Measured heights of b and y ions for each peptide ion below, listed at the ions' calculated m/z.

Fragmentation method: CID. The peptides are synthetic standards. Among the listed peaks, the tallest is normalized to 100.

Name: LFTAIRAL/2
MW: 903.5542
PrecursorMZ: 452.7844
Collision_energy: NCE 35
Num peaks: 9
261.1598 42 b2
359.2401 11 y3
362.2074 11 b3
387.2371 58 b7^2
433.2445 5 b4
472.3242 16 y4
543.3613 16 y5
644.4090 100 y6
773.4669 21 b7

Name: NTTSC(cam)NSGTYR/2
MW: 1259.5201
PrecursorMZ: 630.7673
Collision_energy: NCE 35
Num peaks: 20
216.0979 40 b2
317.1456 4 b3
338.1823 13 y2
404.1776 9 b4
429.1822 2 y7^2
439.2299 4 y3
472.6982 4 y8^2
496.2514 24 y4
523.2220 56 y9^2
564.2083 13 b5
573.7458 16 y10^2
583.2834 24 y5
678.2512 2 b6
697.3264 18 y6
765.2832 2 b7
857.3571 44 y7
923.3524 7 b9
944.3890 82 y8
1045.4368 100 y9
1086.4156 4 b10

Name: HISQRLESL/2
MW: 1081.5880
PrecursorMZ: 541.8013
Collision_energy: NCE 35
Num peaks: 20
219.1339 3 y2
251.1503 33 b2
309.1845 2 y5^2
311.6746 2 b5^2
338.1823 1 b3
348.1765 7 y3
368.2166 3 b6^2
432.7379 31 b7^2
461.2606 4 y4
466.2408 6 b4
473.2718 5 y8^2
476.2540 36 b8^2
617.3617 4 y5
622.3420 2 b5
735.4260 3 b6
745.4203 12 y6
832.4523 100 y7
864.4686 3 b7
945.5364 26 y8
951.5007 4 b8

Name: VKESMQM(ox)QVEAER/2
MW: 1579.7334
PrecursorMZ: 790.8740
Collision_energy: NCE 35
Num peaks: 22
304.1616 8 y2
357.2133 38 b3
375.1987 46 y3
439.7055 31 y7^2
504.2412 69 y4
575.2858 23 b5
603.3097 31 y5
677.2923 15 y11^2
703.3444 31 b6
731.3682 38 y6
741.3398 92 y12^2
850.3798 8 b7
878.4036 62 y7
978.4383 23 b8
1006.4622 62 y8
1077.5067 38 b9
1137.5027 38 y9
1206.5493 38 b10
1224.5348 100 y10
1277.5864 15 b11
1353.5773 92 y11
1406.6290 31 b12

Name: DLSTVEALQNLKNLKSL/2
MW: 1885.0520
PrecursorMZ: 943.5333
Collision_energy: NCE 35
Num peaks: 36
316.1503 2 b3
347.2289 14 y3
417.1980 2 b4
460.3130 6 y4
516.2664 4 b5
574.3559 15 y5
585.8639 2 y10^2
621.3824 1 y11^2
645.3090 5 b6
656.8590 9 b12^2
685.9037 7 y12^2
702.4509 26 y6
713.8804 17 b13^2
716.3461 15 b7
735.4379 4 y13^2
770.4225 31 b14^2
785.9618 8 y14^2
815.5349 11 y7
829.4302 38 b8
834.4700 5 b15^2
877.9860 100 b16^2
886.0198 32 y16^2
929.5778 22 y8
957.4888 5 b9
1057.6365 19 y9
1071.5317 8 b10
1170.7205 23 y10
1184.6157 35 b11
1241.7576 26 y11
1312.7107 7 b12
1370.8002 25 y12
1426.7537 16 b13
1469.8687 4 y13
1539.8376 63 b14
1570.9163 2 y14
1657.9484 3 y15

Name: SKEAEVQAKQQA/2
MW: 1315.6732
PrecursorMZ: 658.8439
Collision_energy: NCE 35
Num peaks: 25
216.1343 6 b2
218.1135 5 y2
337.1850 5 y6^2
345.1768 11 b3
346.1721 12 y3
386.7192 5 y7^2
416.2140 8 b4
422.2140 2 b8^2
451.2405 3 y8^2
474.2671 18 y4
486.7591 6 y9^2
545.2566 66 b5
550.2908 38 b10^2
551.2804 20 y10^2
614.3200 100 b11^2
615.3279 74 y11^2
644.3250 42 b6
673.3628 17 y6
772.3835 66 b7
843.4207 25 b8
901.4738 14 y8
971.5156 29 b9
972.5109 55 y9
1099.5742 35 b10
1101.5535 34 y10